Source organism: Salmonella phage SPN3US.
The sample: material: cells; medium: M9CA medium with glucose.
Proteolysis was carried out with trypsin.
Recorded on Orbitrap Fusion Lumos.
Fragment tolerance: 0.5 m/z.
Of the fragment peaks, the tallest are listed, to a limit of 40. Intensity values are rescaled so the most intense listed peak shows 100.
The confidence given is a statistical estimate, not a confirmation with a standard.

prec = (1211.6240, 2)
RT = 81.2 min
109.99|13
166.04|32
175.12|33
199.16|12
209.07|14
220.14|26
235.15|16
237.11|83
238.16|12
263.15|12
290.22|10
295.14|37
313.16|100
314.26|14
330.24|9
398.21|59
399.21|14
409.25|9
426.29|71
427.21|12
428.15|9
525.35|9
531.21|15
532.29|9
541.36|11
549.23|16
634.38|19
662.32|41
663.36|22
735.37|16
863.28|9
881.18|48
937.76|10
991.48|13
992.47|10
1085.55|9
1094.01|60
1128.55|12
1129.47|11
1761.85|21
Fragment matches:
175.12 y1 +R
290.22 y2 +D
735.37 y6
863.28 y7 +Q
991.48 y8 +Q
1128.55 y9 +H
881.18 y15²⁺
937.76 y16²⁺ +I
1094.01 y19²⁺ +PTN
237.11 b2 +VH
549.23 b5 +PTN
662.32 b6 +I
220.14 b2-NH3
209.07 a2
634.38 a6
531.21 b5-H2O or y4
109.99 imm. H
663.36 b6 M+1
992.47 y8 M+1
1129.47 y9 M+1
Candidate: VHPTNIPALGFFHQQGFQIDR
Chance of being right: 99%
Molecular formula: C112H164N32O29 | Error: -0.3 ppm | Matched intensity: 50% | Bond coverage: 9 of 20 | Organism: Salmonella phage | Residues the ladder does not order: V1-H2, P3-N5, P7-F12, G16-I19